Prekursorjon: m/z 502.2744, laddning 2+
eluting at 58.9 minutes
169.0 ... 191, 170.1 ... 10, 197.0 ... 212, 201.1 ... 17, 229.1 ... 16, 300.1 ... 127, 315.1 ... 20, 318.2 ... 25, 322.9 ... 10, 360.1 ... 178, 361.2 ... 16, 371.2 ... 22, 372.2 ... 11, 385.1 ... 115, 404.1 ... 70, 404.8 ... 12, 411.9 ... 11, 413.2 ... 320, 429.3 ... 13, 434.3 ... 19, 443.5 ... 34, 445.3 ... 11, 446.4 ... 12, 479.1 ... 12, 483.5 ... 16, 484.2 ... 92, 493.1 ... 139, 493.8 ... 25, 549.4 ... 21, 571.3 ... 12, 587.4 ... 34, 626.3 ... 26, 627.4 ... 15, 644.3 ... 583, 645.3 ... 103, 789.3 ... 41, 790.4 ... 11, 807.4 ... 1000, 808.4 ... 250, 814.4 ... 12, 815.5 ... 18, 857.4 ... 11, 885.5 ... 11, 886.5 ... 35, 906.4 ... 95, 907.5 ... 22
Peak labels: a2 169.0, b2 197.0, b3 360.1, b3 isotope 361.2, y7++ 404.1, precursor-H2O++ 493.1, y6-H2O 626.3, y6 644.3, y6 isotope 645.3, y7-H2O 789.3, y7 807.4, y7 isotope 808.4, b8 857.4, y8 906.4, y8 isotope 907.5
Plausible peptides:
1. PVYPIGTEK | almost certain
Modified residues: none
Share of listed intensity explained: 72%
Neutral mass: 1002.534 Da
Termini: one end was not made by the enzyme

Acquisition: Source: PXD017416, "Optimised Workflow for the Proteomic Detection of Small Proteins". Conditions of this sample: organism: Bacillus subtilis; strain: 168 trp+; material: cells; extract: Arg-C digest; method: LTQ Orbitrap Elite, CID. Fragment ions were generated by CID. The fragment scans are low resolution (about ±0.5 m/z).